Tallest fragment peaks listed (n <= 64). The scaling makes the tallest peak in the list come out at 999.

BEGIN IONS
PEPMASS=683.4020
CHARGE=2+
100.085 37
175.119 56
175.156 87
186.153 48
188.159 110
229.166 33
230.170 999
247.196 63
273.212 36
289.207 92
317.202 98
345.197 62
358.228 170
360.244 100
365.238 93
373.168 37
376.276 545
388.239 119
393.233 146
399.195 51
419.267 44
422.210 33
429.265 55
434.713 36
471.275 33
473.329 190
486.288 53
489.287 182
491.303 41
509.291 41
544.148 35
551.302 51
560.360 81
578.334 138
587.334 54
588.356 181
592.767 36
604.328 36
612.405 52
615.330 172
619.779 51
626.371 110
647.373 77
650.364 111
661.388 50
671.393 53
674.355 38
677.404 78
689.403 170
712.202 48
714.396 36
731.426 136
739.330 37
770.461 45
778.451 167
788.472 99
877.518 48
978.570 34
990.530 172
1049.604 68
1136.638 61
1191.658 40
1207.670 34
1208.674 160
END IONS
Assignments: 376.276: y1, 491.303: y2, 578.334: y3, 677.404: y4, 778.451: y5, 877.518: y6, 978.570: y7, 1049.604: y8, 317.202: b1, 388.239: b2, 489.287: b3, 588.356: b4, 689.403: b5, 788.472: b6, 990.530: b8, 471.275: b3-18, 671.393: b5-18, 770.461: b6-18, 289.207: a1, 360.244: a2, 560.360: a4, 230.170: intact tag
Top candidate: [TMT6plex]-SATVTVSDK[TMT6plex] (confidence 99%)
PTMs: a TMT 6/10/11-plex tag on the N-terminus and a TMT 6/10/11-plex tag on K9
Chemical formula: C53[13C]8H106N12[15N]2O20
Share of listed intensity explained: 55%
Bonds covered: 8 of 8
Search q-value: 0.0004
Protein: Type II inositol 1,4,5-trisphosphate 5-phosphatase (Inpp5b, Q8K337)
Taxon: Mus musculus
Measured neutral mass: 1364.789 Da
Residues whose order the peaks leave open: none

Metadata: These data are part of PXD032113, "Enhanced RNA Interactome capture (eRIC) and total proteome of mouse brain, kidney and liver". The biological material was derived from Mus musculus. Recorded for this sample: strain: C57BL/6J; genotype: wild type. For digestion, trypsin was used. The data come from Orbitrap Fusion Lumos.